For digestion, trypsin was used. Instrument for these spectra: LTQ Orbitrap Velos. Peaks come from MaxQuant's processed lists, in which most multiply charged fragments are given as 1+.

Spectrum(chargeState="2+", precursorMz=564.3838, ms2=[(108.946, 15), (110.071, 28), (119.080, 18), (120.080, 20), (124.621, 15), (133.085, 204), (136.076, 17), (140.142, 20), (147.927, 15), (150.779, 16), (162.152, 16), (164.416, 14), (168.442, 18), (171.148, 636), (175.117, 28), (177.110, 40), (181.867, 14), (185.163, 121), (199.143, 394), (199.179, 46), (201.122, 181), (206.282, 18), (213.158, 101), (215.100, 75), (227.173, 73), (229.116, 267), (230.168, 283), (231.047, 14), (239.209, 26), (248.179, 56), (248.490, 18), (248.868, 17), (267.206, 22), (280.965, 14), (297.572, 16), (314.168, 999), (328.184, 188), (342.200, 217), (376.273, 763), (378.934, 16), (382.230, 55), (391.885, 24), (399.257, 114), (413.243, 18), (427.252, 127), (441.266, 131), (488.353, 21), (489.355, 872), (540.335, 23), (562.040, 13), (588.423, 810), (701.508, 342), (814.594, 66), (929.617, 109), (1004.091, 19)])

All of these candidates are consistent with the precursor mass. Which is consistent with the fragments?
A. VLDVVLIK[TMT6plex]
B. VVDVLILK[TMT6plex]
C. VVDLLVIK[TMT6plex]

C, that is, VVDLLVIK[TMT6plex]. Matched b and y ions per candidate: 6 for A, 7 for B and 10 for C.

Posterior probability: 99%
Peaks accounted for: 171.148 a2, 185.163 int. LV-CO, 199.143 b2, 199.179 int. LL-CO, 201.122 int. DL-CO, 213.158 int. LV, 215.100 int. VD, 227.173 int. LL, 229.116 int. DL, 230.168 whole tag, 314.168 b3, 328.184 int. VDL, 342.200 int. DLL, 376.273 y1, 399.257 a4, 427.252 b4, 441.266 int. VDLL, 489.355 y2, 540.335 b5, 588.423 y3, 701.508 y4, 814.594 y5, 929.617 y6